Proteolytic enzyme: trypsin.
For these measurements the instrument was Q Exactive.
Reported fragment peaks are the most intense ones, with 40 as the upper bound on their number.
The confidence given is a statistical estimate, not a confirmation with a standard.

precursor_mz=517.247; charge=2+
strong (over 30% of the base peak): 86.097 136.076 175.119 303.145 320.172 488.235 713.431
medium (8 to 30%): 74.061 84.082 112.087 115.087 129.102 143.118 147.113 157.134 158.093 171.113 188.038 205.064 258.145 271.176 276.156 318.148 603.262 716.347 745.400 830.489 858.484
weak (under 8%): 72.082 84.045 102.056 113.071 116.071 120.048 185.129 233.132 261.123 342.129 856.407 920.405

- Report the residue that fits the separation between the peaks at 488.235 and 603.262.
  The gap equals 115.027 and corresponds to aspartate (D), which has a residue mass of 115.027.

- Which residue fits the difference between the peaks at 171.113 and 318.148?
  Here the gap is 147.035, a match for methionine (M) with oxidation with its residue mass of 147.035.

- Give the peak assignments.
  m/z 147.113: y(1)+ +K
m/z 276.156: y(2)+ +E
m/z 488.235: y(4)+ +PD
m/z 603.262: y(5)+ +D
m/z 716.347: y(6)+ +I
m/z 920.405: y(8)+ +GM[+15.9949]
m/z 171.113: b(2)+ +LG
m/z 318.148: b(3)+ +M[+15.9949]
m/z 129.102: y(1)-H2O+
m/z 258.145: y(2)-H2O+
m/z 856.407: y(8)-CH4SO+
m/z 143.118: a(2)+
m/z 342.129: PDE internal
m/z 84.045: immonium E-H2O
m/z 84.082: immonium K-NH3
m/z 86.097: immonium L/I
m/z 102.056: immonium E

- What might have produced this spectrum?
  LGM[+15.9949]IDPDEK (99%)

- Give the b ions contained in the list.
  b2 and b3.

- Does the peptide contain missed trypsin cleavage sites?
  No missed sites.